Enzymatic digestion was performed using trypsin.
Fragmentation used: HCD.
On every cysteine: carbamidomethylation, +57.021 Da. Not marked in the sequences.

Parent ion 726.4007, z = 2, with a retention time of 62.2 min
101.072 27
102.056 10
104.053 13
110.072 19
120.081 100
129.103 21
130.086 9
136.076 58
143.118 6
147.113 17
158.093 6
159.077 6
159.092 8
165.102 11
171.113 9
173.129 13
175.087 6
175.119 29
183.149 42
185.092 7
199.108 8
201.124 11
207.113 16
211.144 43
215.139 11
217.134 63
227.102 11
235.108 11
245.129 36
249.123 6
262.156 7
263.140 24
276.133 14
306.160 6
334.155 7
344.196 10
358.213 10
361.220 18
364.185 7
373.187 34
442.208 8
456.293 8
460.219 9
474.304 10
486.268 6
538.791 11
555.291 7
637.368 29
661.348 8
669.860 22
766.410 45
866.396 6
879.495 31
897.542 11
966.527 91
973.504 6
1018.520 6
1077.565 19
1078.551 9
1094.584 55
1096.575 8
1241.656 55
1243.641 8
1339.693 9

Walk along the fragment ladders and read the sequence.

The precursor at m/z 726.4007, charge 2+, has a neutral mass of 1450.787 Da.

y series, read from the C-terminus, starting from water plus a proton (19.018):
y1 175.119: +156.101 = R
y3 361.220: +186.101 = a gap, perhaps S + V
y4 474.304: +113.084 = L/I
y5 637.368: +163.064 = Y
y6 766.410: +129.042 = E
y7 879.495: +113.085 = L/I
y8 966.527: +87.032 = S
y9 1094.584: +128.057 = Q
y10 1241.656: +147.072 = F
Remainder from the last y ion to MH+: 210.14 = a gap, perhaps L/I + P

b ladder as read from the N-terminus, with a proton (1.007) as the base:
b2 211.144: +210.137 = a gap, perhaps L/I + P
b3 358.213: +147.069 = F
b4 486.268: +128.055 = Q

These singly charged ions give only part of the sequence: (210.137 Da)FQSLEYL(186.101 Da)R. Mass does not tell L from I, so L stands for either.

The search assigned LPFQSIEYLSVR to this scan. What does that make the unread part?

210.137: LP, 210.137 by calculation
186.101: SV, 186.100 by calculation
The whole peptide comes to 1450.782 Da, against 1450.787 measured.

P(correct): 99%
Peak identities: 175.119 (y1 +R), 361.220 (y3 +SV), 474.304 (y4 +L), 637.368 (y5 +Y), 766.410 (y6 +E), 879.495 (y7 +I), 966.527 (y8 +S), 1094.584 (y9 +Q), 1241.656 (y10 +F), 669.860 (y11++ +P), 211.144 (b2 +LP), 358.213 (b3 +F), 486.268 (b4 +Q), 158.093 (y1-NH3), 344.196 (y3-NH3), 456.293 (y4-H2O), 1077.565 (y9-NH3), 538.791 (y9-H2O++), 661.348 (y11-NH3++), 555.291 (b5-H2O), 183.149 (a2), 173.129 (int(SI-CO)), 201.124 (int(SI)), 217.134 (int(PF-CO)), 245.129 (int(PF)), 276.133 (int(FQ)), 364.185 (int(YLS)), 373.187 (int(PFQ)), 460.219 (int(PFQS)), 101.072 (imm Q), 102.056 (imm E), 120.081 (imm F), 136.076 (imm Y)